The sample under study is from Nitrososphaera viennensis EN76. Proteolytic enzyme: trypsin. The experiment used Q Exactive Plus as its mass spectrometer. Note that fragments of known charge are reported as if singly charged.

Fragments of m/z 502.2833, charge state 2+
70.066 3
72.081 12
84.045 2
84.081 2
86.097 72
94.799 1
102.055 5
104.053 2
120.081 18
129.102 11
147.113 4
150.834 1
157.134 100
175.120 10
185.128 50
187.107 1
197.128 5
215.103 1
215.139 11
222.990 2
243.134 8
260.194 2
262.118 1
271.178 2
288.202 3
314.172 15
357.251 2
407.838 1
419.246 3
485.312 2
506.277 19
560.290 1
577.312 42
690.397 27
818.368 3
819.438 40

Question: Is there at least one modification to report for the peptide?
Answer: None.

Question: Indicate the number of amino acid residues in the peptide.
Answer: The peptide has 9 residues.

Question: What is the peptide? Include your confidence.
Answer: ALEIASMLR
Chance of being right: 99%

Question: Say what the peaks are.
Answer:
84.05	imm(E-H2O)
86.10	imm(L/I)
102.06	imm(E)
104.05	imm(M)
157.13	a2
175.12	y1
185.13	b2
215.14	internal LE-CO
243.13	internal LE
271.18	y2-NH3
288.20	y2
314.17	b3
419.25	y3
506.28	y4
560.29	y5-NH3
577.31	y5
690.40	y6
819.44	y7

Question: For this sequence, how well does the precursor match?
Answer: By calculation the m/z is 502.2839, which means an error of -1.1 ppm.

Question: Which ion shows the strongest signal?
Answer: m/z 157.134 is assigned as a2, that is, the first 2 residues (AL), charge 1+, minus CO.

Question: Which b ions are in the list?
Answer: b2 and b3.